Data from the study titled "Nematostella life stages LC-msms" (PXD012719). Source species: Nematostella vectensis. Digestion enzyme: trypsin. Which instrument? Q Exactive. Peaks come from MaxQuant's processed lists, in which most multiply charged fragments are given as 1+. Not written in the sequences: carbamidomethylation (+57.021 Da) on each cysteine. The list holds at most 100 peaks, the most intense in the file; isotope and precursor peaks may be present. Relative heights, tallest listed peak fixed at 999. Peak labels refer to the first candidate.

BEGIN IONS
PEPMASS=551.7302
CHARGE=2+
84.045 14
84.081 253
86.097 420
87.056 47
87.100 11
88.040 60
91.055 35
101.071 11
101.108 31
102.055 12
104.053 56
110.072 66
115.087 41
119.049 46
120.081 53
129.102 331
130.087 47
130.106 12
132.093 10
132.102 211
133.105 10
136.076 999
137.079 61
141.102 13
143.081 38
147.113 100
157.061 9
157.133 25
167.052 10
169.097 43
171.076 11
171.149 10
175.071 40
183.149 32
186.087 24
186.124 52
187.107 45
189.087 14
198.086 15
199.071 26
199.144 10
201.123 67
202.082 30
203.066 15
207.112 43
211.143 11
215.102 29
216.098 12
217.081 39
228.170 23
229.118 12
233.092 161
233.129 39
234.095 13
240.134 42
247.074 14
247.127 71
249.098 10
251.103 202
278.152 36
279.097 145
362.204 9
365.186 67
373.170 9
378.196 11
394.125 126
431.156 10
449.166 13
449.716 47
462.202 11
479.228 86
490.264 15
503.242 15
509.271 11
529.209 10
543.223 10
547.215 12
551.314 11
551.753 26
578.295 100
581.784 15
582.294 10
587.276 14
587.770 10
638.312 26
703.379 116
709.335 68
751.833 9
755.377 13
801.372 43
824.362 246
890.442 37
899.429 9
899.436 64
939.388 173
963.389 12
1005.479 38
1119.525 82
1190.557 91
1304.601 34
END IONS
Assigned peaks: 147.113 y1 +K; 278.152 y2 +M; 365.186 y3 +S; 479.228 y4 +N; 578.295 y5 +V; 709.335 y6 +M; 824.362 y7 +D; 939.388 y8 +D; 279.097 b2 +YD; 394.125 b3 +D; 129.102 y1-H2O; 130.087 y1-NH3; 462.202 y4-NH3; 251.103 a2; 202.082 int. NS; 247.074 int. DM; 84.081 imm K-NH3; 87.056 imm N; 88.040 imm D; 101.108 imm K; 104.053 imm M; 136.076 imm Y; 130.106 y1-H2O iso1; 137.079 imm Y iso1
First choice: YDDMVNSMK
Match probability: 99%
Modifications: none
Calculated monoisotopic mass: 1101.4471 Da
Precursor mass error: -1.1 ppm
Backbone bonds with an ion: 8 of 8
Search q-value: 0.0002
Protein match: 14-3-3 domain-containing protein (NEMVEDRAFT_v1g104509, A7S4S2)
Species: Nematostella vectensis